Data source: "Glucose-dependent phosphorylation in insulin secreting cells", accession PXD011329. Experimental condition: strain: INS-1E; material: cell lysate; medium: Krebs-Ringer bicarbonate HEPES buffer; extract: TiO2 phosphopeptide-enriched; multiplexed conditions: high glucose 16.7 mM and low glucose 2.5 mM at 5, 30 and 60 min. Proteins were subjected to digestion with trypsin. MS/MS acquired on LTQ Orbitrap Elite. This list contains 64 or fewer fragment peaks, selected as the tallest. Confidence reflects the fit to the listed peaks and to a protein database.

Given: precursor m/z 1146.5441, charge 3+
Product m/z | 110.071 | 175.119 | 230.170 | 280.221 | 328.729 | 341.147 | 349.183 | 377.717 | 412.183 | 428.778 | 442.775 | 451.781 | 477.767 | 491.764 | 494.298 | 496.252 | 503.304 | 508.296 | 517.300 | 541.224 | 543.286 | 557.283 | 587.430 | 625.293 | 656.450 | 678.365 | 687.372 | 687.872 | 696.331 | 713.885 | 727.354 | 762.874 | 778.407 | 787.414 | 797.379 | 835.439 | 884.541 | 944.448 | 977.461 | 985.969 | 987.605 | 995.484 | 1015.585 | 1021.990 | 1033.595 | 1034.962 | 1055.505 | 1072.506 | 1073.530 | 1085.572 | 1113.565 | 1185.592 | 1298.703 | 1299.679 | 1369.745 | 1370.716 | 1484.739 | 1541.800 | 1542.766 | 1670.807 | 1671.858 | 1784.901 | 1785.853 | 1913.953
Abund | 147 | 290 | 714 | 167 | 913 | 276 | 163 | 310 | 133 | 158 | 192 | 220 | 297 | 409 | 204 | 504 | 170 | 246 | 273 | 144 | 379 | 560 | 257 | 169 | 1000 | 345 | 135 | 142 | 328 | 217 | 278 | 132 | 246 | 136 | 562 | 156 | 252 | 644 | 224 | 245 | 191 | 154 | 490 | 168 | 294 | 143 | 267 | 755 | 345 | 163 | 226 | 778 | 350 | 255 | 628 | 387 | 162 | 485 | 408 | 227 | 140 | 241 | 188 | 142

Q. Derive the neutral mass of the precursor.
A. Using (m/z − 1.00728) × 3, the mass is 3436.610 Da.

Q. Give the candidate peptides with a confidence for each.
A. [TMT6plex]-K[TMT6plex]S[Phospho]PMMPENAENEGDALLQFTAEFSSR (confidence 0.99)

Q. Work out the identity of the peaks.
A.
175.12 → y1
230.17 → cleaved tag
328.73 → b2-H3PO4^2+
341.15 → PEN internal
349.18 → y3
377.72 → b2^2+
412.18 → PENA internal
442.78 → b4-H3PO4^2+
491.76 → b4^2+
496.25 → y4
508.30 → b5-H3PO4^2+
541.22 → PENAE internal
557.28 → b5^2+
587.43 → b1
625.29 → y5
656.45 → b2-H3PO4
678.37 → b8-H3PO4^2+
696.33 → y6
713.89 → b9-H3PO4^2+
727.35 → b8^2+
762.87 → b9^2+
778.41 → b10-H3PO4^2+
797.38 → y7
884.54 → b4-H3PO4
944.45 → y8
985.97 → b14-H3PO4^2+
1015.59 → b5-H3PO4
1034.96 → b14^2+
1072.51 → y9
1085.57 → a5
1113.57 → b5
1185.59 → y10
1484.74 → y13
1670.81 → y15